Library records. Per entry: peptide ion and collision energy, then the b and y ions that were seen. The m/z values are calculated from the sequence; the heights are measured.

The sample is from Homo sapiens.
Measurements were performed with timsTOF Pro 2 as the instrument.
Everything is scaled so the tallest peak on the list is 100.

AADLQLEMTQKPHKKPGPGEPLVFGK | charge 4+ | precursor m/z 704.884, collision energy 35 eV
[351.203, 68.0] <y3>;
[371.193, 78.2] <b4>;
[612.335, 41.0] <b6>;
[872.418, 100.0] <b8>;
[973.055, 62.8] <y18 2+>;
[1038.575, 100.0] <y19 2+>;
[1097.599, 76.9] <y11>

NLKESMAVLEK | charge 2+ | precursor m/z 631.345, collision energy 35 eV
[276.155, 49.6] <y2>;
[389.239, 39.1] <y3>;
[485.272, 51.1] <b4>;
[488.308, 100.0] <y4>;
[559.345, 62.4] <y5>;
[690.385, 48.1] <y6>;
[703.344, 60.2] <b6>;
[774.381, 48.9] <b7>;
[777.417, 58.6] <y7>;
[873.450, 50.4] <b8>;
[906.460, 80.5] <y8>;
[986.534, 74.4] <b9>;
[1034.555, 48.9] <y9>;
[1115.577, 30.1] <b10>

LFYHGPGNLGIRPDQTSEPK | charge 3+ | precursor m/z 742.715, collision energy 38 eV
[244.166, 54.9] <y2>;
[424.223, 54.9] <b3>;
[561.282, 45.7] <b4>;
[561.288, 54.3] <y5>;
[614.320, 73.4] <y11 2+>;
[618.303, 46.3] <b5>;
[689.346, 31.5] <y6>;
[769.399, 38.9] <b14 2+>;
[772.378, 53.7] <b7>;
[804.921, 63.6] <y15 2+>;
[833.428, 100.0] <b15 2+>;
[833.431, 72.2] <y16 2+>;
[886.421, 27.1] <b8>;
[901.426, 40.1] <y8>;
[901.961, 68.5] <y17 2+>;
[983.492, 43.2] <y18 2+>;
[991.990, 59.9] <b18 2+>;
[999.505, 21.6] <b9>;
[1057.527, 22.2] <y9>;
[1170.611, 19.8] <y10>